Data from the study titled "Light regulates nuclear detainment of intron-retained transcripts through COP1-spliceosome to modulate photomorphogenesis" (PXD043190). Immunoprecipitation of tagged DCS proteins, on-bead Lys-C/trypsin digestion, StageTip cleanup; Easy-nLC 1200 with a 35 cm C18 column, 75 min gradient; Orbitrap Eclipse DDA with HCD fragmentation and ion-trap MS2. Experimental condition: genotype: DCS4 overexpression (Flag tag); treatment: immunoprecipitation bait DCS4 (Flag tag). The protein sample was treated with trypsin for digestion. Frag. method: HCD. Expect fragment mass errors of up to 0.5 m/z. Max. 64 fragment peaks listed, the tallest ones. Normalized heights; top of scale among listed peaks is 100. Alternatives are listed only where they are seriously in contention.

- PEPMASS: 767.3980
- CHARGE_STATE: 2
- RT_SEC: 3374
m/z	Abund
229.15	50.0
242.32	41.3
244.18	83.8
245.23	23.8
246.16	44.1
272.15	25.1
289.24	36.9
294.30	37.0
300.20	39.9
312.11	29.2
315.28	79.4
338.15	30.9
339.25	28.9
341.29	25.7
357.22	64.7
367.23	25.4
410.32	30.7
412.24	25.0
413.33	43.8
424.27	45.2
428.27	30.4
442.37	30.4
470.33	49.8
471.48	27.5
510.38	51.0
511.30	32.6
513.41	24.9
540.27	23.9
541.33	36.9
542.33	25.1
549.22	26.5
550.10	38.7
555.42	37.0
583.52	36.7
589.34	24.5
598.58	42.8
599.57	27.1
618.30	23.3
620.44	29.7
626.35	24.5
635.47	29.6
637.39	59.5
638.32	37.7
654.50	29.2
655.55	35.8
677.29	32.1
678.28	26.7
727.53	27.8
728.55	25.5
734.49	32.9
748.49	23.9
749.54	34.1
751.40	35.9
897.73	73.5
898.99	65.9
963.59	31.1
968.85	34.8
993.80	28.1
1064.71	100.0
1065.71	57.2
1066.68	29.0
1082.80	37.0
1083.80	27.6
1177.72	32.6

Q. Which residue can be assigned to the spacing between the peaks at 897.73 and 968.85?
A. The difference is 71.12, which corresponds to alanine (A), residue mass 71.04.

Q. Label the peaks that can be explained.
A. 315.28 -> y3, 428.27 -> y4, 541.33 -> y5, 598.58 -> y6, 727.53 -> y7, 897.73 -> y9, 968.85 -> y10, 1082.80 -> y11, 289.24 -> b4, 637.39 -> b7, 410.32 -> y4-H2O, 549.22 -> b6-NH3, 620.44 -> b7-NH3, 1083.80 -> y11 isotope

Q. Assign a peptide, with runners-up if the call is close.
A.
#1 SSGGYNAGLEGLLKPA (99%)

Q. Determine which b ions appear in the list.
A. b4 and b7.

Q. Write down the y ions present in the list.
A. y3, y4, y5, y6, y7, y9, y10 and y11.